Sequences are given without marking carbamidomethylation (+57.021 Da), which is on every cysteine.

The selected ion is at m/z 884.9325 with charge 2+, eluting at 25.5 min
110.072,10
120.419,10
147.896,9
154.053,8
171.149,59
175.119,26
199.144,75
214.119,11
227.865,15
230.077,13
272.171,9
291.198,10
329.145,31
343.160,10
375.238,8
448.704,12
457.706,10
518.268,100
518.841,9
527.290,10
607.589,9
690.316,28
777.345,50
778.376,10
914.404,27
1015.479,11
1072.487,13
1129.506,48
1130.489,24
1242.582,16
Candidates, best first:
  VVVNDLGGTHSGDGASQR - firm, 99%
Modifications: none
Elemental formula: C71H117N25O28
Share of listed intensity explained: 80%
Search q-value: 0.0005
Neutral mass: 1767.850 Da
Assignments: 175.119 = y1, 518.268 = y5, 690.316 = y7, 777.345 = y8, 914.404 = y9, 457.706 = y9 2+, 1072.487 = y11, 1129.506 = y12, 1242.582 = y13, 199.144 = b2, 527.290 = b5, 448.704 = y9-H2O 2+, 171.149 = a2, 214.119 = internal VN, 230.077 = internal ND, 329.145 = internal VND, 343.160 = internal NDL, 110.072 = immonium H

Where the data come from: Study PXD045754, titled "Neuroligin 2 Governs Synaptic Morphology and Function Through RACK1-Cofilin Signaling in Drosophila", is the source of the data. In terms of species, the sample is from Drosophila melanogaster. The study asks how Drosophila Neuroligin 2 (DNlg2) controls F-actin assembly at the neuromuscular junction. Mass spectrometry was used to find DNlg2-interacting proteins. One experiment used GFP-Trap pull-down of EGFP-tagged DNlg2 against a GFP-only control. The other used GST pull-downs of the extracellular and intracellular DNlg2 fragments incubated with adult fly head lysate. Proteins were digested with trypsin. Tandem mass spectra were obtained on Q Exactive by means of HCD fragmentation.